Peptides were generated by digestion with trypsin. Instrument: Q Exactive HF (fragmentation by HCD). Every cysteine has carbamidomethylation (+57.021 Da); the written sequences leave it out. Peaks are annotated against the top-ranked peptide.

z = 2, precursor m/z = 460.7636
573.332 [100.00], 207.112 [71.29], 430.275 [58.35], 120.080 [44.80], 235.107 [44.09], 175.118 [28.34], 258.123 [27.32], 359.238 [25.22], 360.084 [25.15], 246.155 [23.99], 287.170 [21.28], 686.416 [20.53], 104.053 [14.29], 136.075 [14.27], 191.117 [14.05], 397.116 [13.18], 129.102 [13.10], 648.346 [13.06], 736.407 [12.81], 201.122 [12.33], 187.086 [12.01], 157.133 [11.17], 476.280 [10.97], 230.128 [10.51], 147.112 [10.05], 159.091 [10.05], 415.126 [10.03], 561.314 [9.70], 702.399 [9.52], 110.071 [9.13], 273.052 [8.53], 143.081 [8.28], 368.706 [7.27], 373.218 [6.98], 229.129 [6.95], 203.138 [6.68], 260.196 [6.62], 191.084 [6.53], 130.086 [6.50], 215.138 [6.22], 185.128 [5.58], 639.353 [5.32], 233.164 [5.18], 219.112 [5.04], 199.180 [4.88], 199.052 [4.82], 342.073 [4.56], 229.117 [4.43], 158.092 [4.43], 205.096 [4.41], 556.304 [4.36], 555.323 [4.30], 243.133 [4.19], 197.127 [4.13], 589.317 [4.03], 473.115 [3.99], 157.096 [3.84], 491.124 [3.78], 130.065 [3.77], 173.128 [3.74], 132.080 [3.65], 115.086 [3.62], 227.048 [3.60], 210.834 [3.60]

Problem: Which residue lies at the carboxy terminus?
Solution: R = arginine.

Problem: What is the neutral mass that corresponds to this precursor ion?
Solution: With 1.00728 as the proton mass, (m/z − 1.00728) × 2 = 919.513 Da.

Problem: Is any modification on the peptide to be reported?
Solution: Negative.

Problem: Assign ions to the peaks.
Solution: 175.118 (y1) | 476.280 (y4) | 573.332 (y5) | 287.170 (y5²⁺) | 686.416 (y6) | 235.107 (b2) | 158.092 (y1-NH3) | 230.128 (y4-NH3²⁺) | 555.323 (y5-H2O) | 556.304 (y5-NH3) | 207.112 (a2) | 197.127 (int(TI-H2O)) | 215.138 (int(TI)) | 120.080 (immonium F)

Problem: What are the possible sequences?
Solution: SFLPSTIR
Certainty: 0.98

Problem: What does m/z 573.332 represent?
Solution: m/z 573.332 is assigned as y5, that is, the last 5 residues (PSTIR), charge 1+.